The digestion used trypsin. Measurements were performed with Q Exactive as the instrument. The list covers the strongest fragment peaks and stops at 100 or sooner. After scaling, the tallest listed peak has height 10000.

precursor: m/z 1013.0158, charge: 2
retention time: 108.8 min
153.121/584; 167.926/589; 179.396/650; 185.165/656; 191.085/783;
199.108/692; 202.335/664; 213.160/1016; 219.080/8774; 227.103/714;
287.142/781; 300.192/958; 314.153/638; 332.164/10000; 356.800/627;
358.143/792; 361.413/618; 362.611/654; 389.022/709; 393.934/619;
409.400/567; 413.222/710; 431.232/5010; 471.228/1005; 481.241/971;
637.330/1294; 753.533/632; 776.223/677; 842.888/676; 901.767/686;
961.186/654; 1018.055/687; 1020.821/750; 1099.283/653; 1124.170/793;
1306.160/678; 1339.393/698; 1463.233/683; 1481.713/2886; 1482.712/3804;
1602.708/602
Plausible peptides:
* SMIVLPEMIGSMVGVYNGK, 0.90
Formula: C89H149N21O26S3 | Calculated mass: 2024.0145 Da | Error: +1.3 ppm | Measured neutral mass: 2024.017 Da
Peak labels:
| m/z | ion |
|---|---|
| 185.165 | IV-CO internal |
| 191.085 | a2 |
| 199.108 | PE-CO internal |
| 213.160 | IV internal |
| 219.080 | b2 |
| 227.103 | PE internal |
| 314.153 | b3-H2O |
| 332.164 | b3 |
| 358.143 | PEM internal |
| 413.222 | b4-H2O |
| 431.232 | b4 |
| 471.228 | LPEM internal |
| 481.241 | y4 |
| 637.330 | y6 |
| 1481.713 | y14 |
| 1482.712 | y14 iso1 |